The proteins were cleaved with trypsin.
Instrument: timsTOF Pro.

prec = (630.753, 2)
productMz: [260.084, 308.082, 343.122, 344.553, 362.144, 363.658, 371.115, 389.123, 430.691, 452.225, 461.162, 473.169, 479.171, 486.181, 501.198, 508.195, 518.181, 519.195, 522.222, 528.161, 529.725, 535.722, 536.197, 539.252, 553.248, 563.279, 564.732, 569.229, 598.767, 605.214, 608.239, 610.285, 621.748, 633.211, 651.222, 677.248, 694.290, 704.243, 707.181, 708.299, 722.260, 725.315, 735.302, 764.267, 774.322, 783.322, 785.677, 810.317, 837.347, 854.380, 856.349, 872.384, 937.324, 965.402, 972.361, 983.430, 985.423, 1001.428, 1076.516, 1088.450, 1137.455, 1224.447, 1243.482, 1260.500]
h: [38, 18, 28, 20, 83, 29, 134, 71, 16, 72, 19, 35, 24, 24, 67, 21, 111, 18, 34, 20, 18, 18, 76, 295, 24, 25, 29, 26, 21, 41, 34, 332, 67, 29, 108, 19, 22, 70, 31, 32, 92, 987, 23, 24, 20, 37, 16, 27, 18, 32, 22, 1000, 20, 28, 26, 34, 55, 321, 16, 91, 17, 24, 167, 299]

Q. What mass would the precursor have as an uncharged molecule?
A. A neutral mass of 1259.491 Da follows from (m/z − 1.00728) × 2.

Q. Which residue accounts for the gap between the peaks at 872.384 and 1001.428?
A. The residue mass of glutamate (E) is 129.043, which matches the gap of 129.044.

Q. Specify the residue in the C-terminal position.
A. Arginine, i.e. R.

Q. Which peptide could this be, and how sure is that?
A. DGSEFDASYNR
How sure: secure

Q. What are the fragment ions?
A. [(260.084, "b3"), (371.115, "b4-H2O"), (389.123, "b4"), (452.225, "y3"), (479.171, "internal-SEFD"), (518.181, "b5-H2O"), (522.222, "y4-NH3"), (535.722, "y9-H2O²⁺"), (536.197, "b5"), (539.252, "y4"), (564.732, "y10-NH3²⁺"), (610.285, "y5"), (621.748, "precursor-H2O²⁺"), (633.211, "b6-H2O"), (651.222, "b6"), (704.243, "b7-H2O"), (708.299, "y6-NH3"), (722.260, "b7"), (725.315, "y6"), (854.380, "y7-H2O"), (872.384, "y7"), (972.361, "b9"), (983.430, "y8-H2O"), (1001.428, "y8"), (1088.450, "y9"), (1260.500, "precursor")]

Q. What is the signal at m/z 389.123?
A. The peak at m/z 389.123 belongs to b4, i.e. the first 4 residues (DGSE), charge 1+.